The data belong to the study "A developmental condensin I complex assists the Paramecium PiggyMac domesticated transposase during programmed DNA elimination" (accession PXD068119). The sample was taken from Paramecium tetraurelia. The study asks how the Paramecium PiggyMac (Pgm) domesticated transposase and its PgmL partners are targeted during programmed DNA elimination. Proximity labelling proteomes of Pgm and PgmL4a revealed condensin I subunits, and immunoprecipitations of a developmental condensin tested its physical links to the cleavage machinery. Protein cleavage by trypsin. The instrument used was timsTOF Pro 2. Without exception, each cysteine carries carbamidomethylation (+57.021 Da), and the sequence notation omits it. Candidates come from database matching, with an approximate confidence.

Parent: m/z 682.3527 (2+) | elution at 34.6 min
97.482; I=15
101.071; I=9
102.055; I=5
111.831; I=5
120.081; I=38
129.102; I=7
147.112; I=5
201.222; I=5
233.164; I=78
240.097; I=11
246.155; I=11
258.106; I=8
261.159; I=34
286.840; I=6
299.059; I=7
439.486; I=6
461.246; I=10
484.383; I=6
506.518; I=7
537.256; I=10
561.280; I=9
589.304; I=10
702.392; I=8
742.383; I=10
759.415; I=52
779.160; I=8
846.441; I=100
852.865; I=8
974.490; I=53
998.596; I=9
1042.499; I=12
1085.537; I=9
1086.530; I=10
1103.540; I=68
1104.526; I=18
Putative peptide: FLEQSGLQQSAR (99%)
Modifications: none; Chemical formula: C58H94N18O20; Theoretical neutral mass: 1362.6892 Da; Precursor mass error: +1.2 ppm; Intensity explained: 77%; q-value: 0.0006; Taxon: Paramecium tetraurelia; Stretches of unproven order: F1-L2, Q9-S10, A11-R12
Interpreted peaks:
97.482; I=15 [?]
101.071; I=9 [immonium Q]
102.055; I=5 [immonium E]
111.831; I=5 [?]
120.081; I=38 [immonium F]
129.102; I=7 [?]
147.112; I=5 [?]
201.222; I=5 [?]
233.164; I=78 [a2]
240.097; I=11 [internal-EQ-18]
246.155; I=11 [y2]
258.106; I=8 [internal-EQ]
261.159; I=34 [b2]
286.840; I=6 [?]
299.059; I=7 [?]
439.486; I=6 [?]
461.246; I=10 [y4]
484.383; I=6 [?]
506.518; I=7 [?]
537.256; I=10 [?]
561.280; I=9 [?]
589.304; I=10 [y5]
702.392; I=8 [y6]
742.383; I=10 [y7-17]
759.415; I=52 [y7]
779.160; I=8 [?]
846.441; I=100 [y8]
852.865; I=8 [?]
974.490; I=53 [y9]
998.596; I=9 [?]
1042.499; I=12 [?]
1085.537; I=9 [y10-18]
1086.530; I=10 [?]
1103.540; I=68 [y10]
1104.526; I=18 [?]